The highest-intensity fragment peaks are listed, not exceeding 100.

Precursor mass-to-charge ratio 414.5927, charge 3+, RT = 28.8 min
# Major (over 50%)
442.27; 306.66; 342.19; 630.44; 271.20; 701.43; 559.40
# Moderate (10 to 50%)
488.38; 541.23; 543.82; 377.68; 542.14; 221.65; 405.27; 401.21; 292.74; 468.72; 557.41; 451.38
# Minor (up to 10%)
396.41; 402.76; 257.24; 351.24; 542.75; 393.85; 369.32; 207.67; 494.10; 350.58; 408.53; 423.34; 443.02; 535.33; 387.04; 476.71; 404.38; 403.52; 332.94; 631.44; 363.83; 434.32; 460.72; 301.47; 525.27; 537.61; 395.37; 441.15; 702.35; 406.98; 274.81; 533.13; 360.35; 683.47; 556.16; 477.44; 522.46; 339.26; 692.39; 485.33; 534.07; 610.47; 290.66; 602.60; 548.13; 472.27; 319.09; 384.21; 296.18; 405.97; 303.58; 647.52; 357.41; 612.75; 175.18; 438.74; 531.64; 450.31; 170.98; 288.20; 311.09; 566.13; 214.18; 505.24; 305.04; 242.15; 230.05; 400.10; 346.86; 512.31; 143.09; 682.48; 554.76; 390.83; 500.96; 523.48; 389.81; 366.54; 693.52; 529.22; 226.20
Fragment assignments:
175.18 y1 +R
288.20 y2 +I
401.21 y3 +L
488.38 y4 +S
559.40 y5 +A
630.44 y6 +A
701.43 y7 +A
351.24 y7++
442.27 b1 +[+304.2071]-H
221.65 b1++
541.23 b2 +V
342.19 b4++ +AA
377.68 b5++ +A
468.72 b7-H2O++
542.14 b2 iso1
631.44 y6 iso1
702.35 y7 iso1
Candidates, best first:
#1 [+304.2071]-HVAAASLIR	99%
Theoretical neutral mass: 1240.7576 Da
Mass error: -1.1 ppm
Matched intensity: 53%
Bond coverage: 8 of 8
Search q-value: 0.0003
Taxon: Homo sapiens
Observed mass: 1240.756 Da
Residues the ladder does not order: none

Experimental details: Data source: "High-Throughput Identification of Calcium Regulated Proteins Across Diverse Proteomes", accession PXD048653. This one is from Homo sapiens. Conditions of this sample: strain: HEK293T; material: cell lysate, soluble fraction after heating; treatment: thermal gradient 42-62 °C (PISA); fraction: 3. The proteins had been digested by trypsin. Instrument: Orbitrap Eclipse (fragmentation by CID). Fragment m/z values are accurate only to about 0.5.